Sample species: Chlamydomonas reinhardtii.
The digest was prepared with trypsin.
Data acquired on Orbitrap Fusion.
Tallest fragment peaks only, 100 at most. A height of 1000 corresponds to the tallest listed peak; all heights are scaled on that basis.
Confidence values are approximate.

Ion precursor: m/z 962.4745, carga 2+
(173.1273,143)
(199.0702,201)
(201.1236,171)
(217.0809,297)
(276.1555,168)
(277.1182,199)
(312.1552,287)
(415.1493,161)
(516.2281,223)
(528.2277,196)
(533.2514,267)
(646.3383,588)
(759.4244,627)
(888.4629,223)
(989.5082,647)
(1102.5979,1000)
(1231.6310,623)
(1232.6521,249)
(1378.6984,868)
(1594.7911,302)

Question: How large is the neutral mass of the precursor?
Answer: 1922.934 Da, i.e. (m/z − 1.00728) × 2.

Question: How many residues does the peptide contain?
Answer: Length: 16 residues.

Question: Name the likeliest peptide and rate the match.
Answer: LSESEFELTELLQEEK
Est. probability: 0.99
Other candidates: n/a

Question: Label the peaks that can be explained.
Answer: [(1102.60, "y9"), (1378.70, "y11"), (989.51, "y8"), (759.42, "y6"), (1231.63, "y10"), (646.34, "y5"), (1594.79, "y13"), (217.08, "internal SE"), (312.16, "b3-18"), (533.25, "y4"), (888.46, "y7"), (516.23, "y4-17"), (199.07, "internal SE-18"), (277.12, "internal EF"), (528.23, "b5-18"), (201.12, "b2"), (276.16, "y2"), (173.13, "a2")]

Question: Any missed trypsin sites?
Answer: None present.

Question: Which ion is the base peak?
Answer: The peak at m/z 1102.5979 is assigned to y9, which represents the last 9 residues (LTELLQEEK), charge 1+.

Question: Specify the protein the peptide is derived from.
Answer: ADP-ribosylation factor-like protein 3 (ARL3, A8ISN6), residues 99 to 114.